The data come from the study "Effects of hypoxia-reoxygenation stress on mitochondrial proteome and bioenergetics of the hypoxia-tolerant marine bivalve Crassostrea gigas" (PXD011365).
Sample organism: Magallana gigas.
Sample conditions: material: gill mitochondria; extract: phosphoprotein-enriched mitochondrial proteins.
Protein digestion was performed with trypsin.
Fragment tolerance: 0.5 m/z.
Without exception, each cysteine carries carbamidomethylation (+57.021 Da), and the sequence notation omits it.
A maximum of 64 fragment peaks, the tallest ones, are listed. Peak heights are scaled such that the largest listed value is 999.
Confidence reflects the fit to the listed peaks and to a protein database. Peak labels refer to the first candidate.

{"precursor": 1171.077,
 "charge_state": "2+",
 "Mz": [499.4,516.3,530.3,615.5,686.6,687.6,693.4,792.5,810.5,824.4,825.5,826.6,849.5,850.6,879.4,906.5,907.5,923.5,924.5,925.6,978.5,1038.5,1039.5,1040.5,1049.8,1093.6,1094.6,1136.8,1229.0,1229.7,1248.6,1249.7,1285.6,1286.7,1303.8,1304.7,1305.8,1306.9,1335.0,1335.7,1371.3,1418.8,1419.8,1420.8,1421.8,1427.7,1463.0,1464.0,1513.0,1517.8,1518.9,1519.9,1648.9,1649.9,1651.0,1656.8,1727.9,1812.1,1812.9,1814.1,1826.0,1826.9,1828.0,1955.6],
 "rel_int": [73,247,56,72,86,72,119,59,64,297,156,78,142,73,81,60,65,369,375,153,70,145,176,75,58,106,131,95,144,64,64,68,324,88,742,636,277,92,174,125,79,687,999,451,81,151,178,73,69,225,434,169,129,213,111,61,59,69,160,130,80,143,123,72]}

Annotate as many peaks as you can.
499.4 y4-NH3, 516.3 y4, 530.3 b5, 615.5 y5, 686.6 y6, 693.4 b6, 824.4 b7, 825.5 b7 13C, 849.5 y7, 850.6 y7 13C, 923.5 b8, 978.5 y8, 1038.5 b9, 1093.6 y9, 1248.6 b11, 1303.8 y11, 1304.7 y11 13C, 1335.7 a12, 1418.8 y12, 1517.8 y13, 1648.9 y14, 1812.1 y15, 1826.0 b16

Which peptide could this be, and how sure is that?
GMEVIYMVDPIDEYAVQQLK - 99%

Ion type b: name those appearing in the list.
b5, b6, b7, b8, b9, b11 and b16.

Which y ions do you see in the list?
y4, y5, y6, y7, y8, y9, y11, y12, y13, y14 and y15.